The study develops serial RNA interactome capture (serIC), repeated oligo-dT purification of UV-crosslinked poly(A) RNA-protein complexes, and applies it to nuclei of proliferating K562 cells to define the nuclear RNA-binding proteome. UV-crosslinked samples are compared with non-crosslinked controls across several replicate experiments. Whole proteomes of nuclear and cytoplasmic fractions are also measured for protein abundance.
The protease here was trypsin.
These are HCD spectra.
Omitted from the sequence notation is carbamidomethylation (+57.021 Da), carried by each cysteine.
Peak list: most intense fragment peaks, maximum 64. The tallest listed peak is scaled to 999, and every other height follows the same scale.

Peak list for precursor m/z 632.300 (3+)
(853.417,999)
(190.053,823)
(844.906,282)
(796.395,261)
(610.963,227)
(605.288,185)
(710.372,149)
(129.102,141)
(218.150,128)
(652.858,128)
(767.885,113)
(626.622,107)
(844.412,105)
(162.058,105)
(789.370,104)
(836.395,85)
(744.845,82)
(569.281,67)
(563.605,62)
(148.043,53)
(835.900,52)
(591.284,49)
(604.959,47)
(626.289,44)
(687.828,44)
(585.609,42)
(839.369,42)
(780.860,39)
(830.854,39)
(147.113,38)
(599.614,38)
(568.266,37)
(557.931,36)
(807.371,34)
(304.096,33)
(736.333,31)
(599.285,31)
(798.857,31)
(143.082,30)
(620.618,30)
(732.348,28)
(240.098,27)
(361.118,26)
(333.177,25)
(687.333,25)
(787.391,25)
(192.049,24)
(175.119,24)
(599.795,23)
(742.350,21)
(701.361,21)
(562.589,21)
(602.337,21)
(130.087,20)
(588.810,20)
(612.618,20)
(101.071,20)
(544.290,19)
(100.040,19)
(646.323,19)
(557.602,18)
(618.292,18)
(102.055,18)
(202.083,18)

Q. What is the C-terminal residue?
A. That is lysine (K).

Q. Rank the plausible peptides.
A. [+42.0106]-M[+15.9949]NGDDTFAKRPRDDAK
Assignment confidence: high

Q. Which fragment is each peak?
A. 853.417 (y15²⁺), 190.053 (b1), 844.906 (y15-NH3²⁺), 796.395 (y14²⁺), 610.963 (parent-CH4SO³⁺), 710.372 (y12²⁺), 129.102 (y1-H2O), 218.150 (y2), 652.858 (y11²⁺), 767.885 (y13²⁺), 626.622 (parent-NH3³⁺), 844.412 (y15-H2O²⁺), 162.058 (a1), 569.281 (y15³⁺), 626.289 (parent-H2O³⁺), 839.369 (b14²⁺), 830.854 (b14-NH3²⁺), 147.113 (y1), 304.096 (b2), 240.098 (b2-CH4SO), 361.118 (b3), 333.177 (y3), 787.391 (y14-H2O²⁺), 701.361 (y6), 602.337 (y10²⁺), 130.087 (y1-NH3)